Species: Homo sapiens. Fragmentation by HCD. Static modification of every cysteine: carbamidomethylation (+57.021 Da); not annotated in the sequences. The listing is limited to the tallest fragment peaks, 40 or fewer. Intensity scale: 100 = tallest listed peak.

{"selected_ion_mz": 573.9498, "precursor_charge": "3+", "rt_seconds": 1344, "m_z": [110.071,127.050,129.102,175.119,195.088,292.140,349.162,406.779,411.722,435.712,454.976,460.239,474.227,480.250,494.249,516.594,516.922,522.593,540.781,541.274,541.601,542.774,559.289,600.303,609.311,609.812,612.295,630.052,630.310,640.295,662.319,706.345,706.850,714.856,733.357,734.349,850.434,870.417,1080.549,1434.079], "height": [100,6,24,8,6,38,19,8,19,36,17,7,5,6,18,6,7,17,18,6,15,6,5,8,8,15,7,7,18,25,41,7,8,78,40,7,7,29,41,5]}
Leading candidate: PGHPNHPLHASQNSAR
Posterior probability: 0.90
Precursor error: -4.3 ppm
Protein match: E3 ubiquitin-protein ligase UBR5 (UBR5, O95071)
Location: 1865-1880
Organism: Homo sapiens
Observed mass: 1718.828 Da
Order not fixed by the main ion series: P4-N5, P7-L8, S11-A15
Fragment assignments: 110.071: imm H | 714.856: y13^2 | 662.319: y6 | 1080.549: y10 | 733.357: y7 | 292.140: b3 | 435.712: y8^2 | 870.417: y8 | 640.295: b6 | 349.162: internal-HPN | 494.249: b9^2 | 540.781: y10^2 | 522.593: y14^3 | 541.601: y15^3 | 175.119: y1 | 706.850: y13-NH3^2 M+1 | 600.303: y11-H2O^2 | 609.311: y11^2 | 706.345: y13-NH3^2 | 850.434: b8 | 195.088: internal-GH